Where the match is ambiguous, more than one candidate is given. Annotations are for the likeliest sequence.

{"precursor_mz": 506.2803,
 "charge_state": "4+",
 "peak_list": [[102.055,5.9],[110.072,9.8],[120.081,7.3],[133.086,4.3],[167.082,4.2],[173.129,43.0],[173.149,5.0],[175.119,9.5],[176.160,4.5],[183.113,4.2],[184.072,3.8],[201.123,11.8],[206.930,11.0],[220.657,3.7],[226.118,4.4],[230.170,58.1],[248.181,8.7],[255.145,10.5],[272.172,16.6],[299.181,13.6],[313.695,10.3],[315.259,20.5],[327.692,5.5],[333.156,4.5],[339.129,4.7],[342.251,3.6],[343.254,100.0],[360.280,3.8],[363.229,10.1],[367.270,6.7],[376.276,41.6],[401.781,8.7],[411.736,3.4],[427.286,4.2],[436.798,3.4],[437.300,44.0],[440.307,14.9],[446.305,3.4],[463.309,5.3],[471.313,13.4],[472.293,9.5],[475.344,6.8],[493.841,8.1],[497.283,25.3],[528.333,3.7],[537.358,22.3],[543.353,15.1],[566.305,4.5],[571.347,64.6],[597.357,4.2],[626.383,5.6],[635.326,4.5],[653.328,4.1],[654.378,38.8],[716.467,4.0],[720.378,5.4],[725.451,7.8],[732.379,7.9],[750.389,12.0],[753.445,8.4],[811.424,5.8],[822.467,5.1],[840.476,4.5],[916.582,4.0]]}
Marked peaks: cleaved tag = 230.170 | a1 = 315.259 | b1 = 343.254 | y2++ = 367.270 | y1 = 376.276 | y3-H3PO4++ = 401.781 | y4-H3PO4++ = 437.300 | b2 = 471.313 | y5-H3PO4++ = 493.841 | b3 = 528.333 | y6-H3PO4++ = 537.358 | b4-H3PO4 = 597.357 | b5-H3PO4 = 654.378 | b6-H3PO4 = 753.445 | b7-H3PO4 = 840.476
Candidate: [+229.1629]-LQGS[+79.9663]GVSLAS[+79.9663]K[+229.1629]K[+229.1629] (0.99)
Formula: C74[13C]12H153N18[15N]3O29P2 | Calculated mass: 2021.0932 Da | Protein match: Neuroblast differentiation-associated protein AHNAK (AHNAK, Q09666) | Protein positions: 5848-5859 | Species: Homo sapiens | Stretches of unproven order: S4-S10

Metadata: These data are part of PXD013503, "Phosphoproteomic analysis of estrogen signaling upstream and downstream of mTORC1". Sample organism: Homo sapiens. Sample details: strain: MCF-7; material: cells; mixed conditions: estrogen; estrogen plus rapamycin. What were the spectra measured on? Q Exactive.